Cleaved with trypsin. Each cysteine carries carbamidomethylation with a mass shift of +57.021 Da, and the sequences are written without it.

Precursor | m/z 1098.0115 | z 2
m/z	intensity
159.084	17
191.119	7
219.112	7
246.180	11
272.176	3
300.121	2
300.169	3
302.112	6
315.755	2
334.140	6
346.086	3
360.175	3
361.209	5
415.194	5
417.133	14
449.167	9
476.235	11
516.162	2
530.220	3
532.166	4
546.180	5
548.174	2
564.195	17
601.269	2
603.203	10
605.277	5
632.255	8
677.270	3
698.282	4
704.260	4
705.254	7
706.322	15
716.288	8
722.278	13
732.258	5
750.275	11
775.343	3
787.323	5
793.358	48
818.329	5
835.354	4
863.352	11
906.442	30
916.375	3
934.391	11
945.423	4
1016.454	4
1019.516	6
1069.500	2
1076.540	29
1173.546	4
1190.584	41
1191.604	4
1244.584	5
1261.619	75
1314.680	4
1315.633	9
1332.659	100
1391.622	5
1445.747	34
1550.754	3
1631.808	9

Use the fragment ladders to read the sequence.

The precursor appears at m/z 1098.0115 with charge 2+; its neutral mass is 2194.008 Da.

y series, C-terminal end first, starting from the mass of water plus a proton (19.018):
y2 246.180: +227.162 = a gap that could be K + V
y3 361.209: +115.029 = D
y4 476.235: +115.026 = D
y5 605.277: +129.042 = E
y6 706.322: +101.045 = T
y7 793.358: +87.036 = S
y8 906.442: +113.084 = L/I
y9 1019.516: +113.074 = L/I
y10 1076.540: +57.024 = G
y11 1190.584: +114.044 = N
y12 1261.619: +71.035 = A
y13 1332.659: +71.040 = A
y14 1445.747: +113.088 = L/I
y15 1631.808: +186.061 = W
From the last y ion to the whole peptide (MH+): 563.21 = an open gap

The b series goes from the N-terminus, and its starting value is a proton (1.007):
b2 219.112: +218.105 = a gap that could be A + F
b3 334.140: +115.028 = D
b4 449.167: +115.027 = D
b5 564.195: +115.028 = D
b6 750.275: +186.080 = W
b7 863.352: +113.077 = L/I
b8 934.391: +71.039 = A

Putting the steps together: [gap 218.105]DDDWLAANGLLSTEDD[gap 227.162]. This is not a full sequence. Each L may be isoleucine.

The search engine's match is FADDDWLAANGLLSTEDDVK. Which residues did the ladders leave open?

- FA: calculated 218.106, observed 218.105
- VK: calculated 227.163, observed 227.162
The peptide's calculated mass is 2194.007 Da.

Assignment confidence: high
What each peak is: 246.18 y_2 | 361.21 y_3 | 476.24 y_4 | 605.28 y_5 | 706.32 y_6 | 793.36 y_7 | 906.44 y_8 | 1019.52 y_9 | 1076.54 y_10 | 1190.58 y_11 | 1261.62 y_12 | 1332.66 y_13 | 1445.75 y_14 | 1631.81 y_15 | 219.11 b_2 | 334.14 b_3 | 449.17 b_4 | 564.20 b_5 | 750.28 b_6 | 863.35 b_7 | 934.39 b_8 | 775.34 y_7-H2O | 1173.55 y_11-NH3 | 1244.58 y_12-NH3 | 1315.63 y_13-NH3 | 546.18 b_5-H2O | 732.26 b_6-H2O | 916.38 b_8-H2O | 191.12 a_2 | 722.28 a_6 | 835.35 a_7 | 272.18 internal WL-CO | 300.17 internal WL | 302.11 internal DW | 346.09 internal DDD | 415.19 internal DWL | 530.22 internal DDWL | 532.17 internal DDDW